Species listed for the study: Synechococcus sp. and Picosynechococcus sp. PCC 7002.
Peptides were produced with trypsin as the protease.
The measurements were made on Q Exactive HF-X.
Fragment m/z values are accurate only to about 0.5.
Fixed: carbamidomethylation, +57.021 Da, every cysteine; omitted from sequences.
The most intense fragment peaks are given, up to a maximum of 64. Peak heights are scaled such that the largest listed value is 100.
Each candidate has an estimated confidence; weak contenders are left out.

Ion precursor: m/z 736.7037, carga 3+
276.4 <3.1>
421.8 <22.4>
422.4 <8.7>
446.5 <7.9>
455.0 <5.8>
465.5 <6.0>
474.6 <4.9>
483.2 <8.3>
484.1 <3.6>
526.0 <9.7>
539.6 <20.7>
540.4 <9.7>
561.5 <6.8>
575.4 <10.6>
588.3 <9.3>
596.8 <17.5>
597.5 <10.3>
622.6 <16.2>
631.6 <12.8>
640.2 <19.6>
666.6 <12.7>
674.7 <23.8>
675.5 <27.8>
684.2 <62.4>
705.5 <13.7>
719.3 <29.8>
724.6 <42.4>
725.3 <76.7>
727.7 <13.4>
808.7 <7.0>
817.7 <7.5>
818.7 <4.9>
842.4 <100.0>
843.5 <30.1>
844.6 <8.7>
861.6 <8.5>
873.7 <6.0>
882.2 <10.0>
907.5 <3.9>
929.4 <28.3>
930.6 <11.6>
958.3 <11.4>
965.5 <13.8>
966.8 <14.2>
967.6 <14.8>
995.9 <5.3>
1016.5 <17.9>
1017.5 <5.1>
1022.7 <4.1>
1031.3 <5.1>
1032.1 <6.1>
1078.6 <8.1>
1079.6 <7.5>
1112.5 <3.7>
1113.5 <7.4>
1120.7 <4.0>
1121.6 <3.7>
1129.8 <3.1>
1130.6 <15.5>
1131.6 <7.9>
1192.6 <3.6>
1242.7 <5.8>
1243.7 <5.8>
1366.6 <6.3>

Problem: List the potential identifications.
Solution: SNHGPLVMEINSSPGLEGIEK
Estimated probability: 99%

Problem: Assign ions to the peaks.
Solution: 575.4 is y5, 842.4 is y8, 421.8 is y8^2, 929.4 is y9, 465.5 is y9^2, 1016.5 is y10, 1130.6 is y11, 1243.7 is y12, 622.6 is y12^2, 705.5 is b7, 965.5 is b9, 483.2 is b9^2, 1078.6 is b10, 539.6 is b10^2, 1192.6 is b11, 596.8 is b11^2, 640.2 is b12^2, 1366.6 is b13, 684.2 is b13^2, 817.7 is b16^2, 882.2 is b17^2, 966.8 is b19^2, 1112.5 is y11-18, 1113.5 is y11-17, 674.7 is b13-18^2, 843.5 is y8+i, 930.6 is y9+i, 1017.5 is y10+i, 1131.6 is y11+i

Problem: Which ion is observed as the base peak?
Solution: m/z 842.4 is due to y8, that is, the last 8 residues (PGLEGIEK), charge 1+.